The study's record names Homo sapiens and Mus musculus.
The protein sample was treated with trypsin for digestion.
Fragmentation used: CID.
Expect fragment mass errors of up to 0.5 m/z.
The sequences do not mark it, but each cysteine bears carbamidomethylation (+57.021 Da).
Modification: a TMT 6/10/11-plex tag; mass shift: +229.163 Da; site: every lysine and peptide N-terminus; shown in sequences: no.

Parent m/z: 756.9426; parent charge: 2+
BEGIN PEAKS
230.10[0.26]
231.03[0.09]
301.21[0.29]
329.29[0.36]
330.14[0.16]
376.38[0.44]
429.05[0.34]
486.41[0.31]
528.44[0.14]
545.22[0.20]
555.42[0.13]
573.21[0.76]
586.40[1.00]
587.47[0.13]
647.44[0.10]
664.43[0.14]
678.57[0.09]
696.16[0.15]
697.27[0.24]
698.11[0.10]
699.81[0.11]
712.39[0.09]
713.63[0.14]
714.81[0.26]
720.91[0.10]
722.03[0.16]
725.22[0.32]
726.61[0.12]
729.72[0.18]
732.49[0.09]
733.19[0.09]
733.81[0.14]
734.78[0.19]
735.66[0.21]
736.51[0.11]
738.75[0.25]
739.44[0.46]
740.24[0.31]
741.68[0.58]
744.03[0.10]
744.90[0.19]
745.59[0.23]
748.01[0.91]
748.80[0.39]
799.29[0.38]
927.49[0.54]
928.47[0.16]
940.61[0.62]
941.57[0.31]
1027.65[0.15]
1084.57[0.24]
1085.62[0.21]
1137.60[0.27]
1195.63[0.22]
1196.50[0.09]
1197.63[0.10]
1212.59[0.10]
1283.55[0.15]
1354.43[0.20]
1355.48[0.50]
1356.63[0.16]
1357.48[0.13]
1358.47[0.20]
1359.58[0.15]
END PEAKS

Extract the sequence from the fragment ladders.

The neutral mass calculated from the precursor m/z 756.9426 and charge 2+ is 1511.871 Da.

y series, C-terminal end first, starting from the mass of water plus a proton (19.018):
y1 376.38: +357.36 = K(+229.16)
y3 586.40: +210.02 = possibly L/I + P (order not shown)
y 940.61: +354.21 = a gap (residues unknown)
y 1027.65: +87.04 = S
y 1084.57: +56.92 = G
y 1212.59: +128.02 = Q
MH+ exceeds the last y ion by 300.29, corresponding to A with the terminal +229.16

b ladder from the N-terminus, baseline proton = 1.007:
b1 301.21: +300.20 = A with the terminal +229.16
b2 429.05: +127.84 = Q
b3 486.41: +57.36 = G
b4 573.21: +86.80 = S
b6 799.29: +226.08 = possibly E + P, or L/I + L/I (order not shown)
b7 927.49: +128.20 = Q
b9 1137.60: +210.11 = possibly L/I + P (order not shown)
Interval from the last b ion to the full peptide (MH+ less H2O): 357.27 = K(+229.16)

Combined: AQGS[226.08]Q[210.11]K. These steps give only the mass of each gap.

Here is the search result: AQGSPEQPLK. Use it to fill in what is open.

PE weighs 226.095, for the gap of 226.08.
PL weighs 210.137, for the gap of 210.11.
The whole peptide comes to 1511.871 Da, against 1511.871 measured.

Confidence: 0.99
Fragment assignments: b1 = 301.21, y1 = 376.38, b2 = 429.05, b3 = 486.41, a4 = 545.22, b4-H2O = 555.42, b4 = 573.21, y3 = 586.40, y3 M+1 = 587.47, precursor-H2O^2+ = 748.01, b6 = 799.29, b7 = 927.49, b7 M+1 = 928.47, y6 = 940.61, y6 M+1 = 941.57, y7 = 1027.65, y8 = 1084.57, y8 M+1 = 1085.62, b9 = 1137.60, y9-NH3 = 1195.63, y9-NH3 M+1 = 1196.50, y9 = 1212.59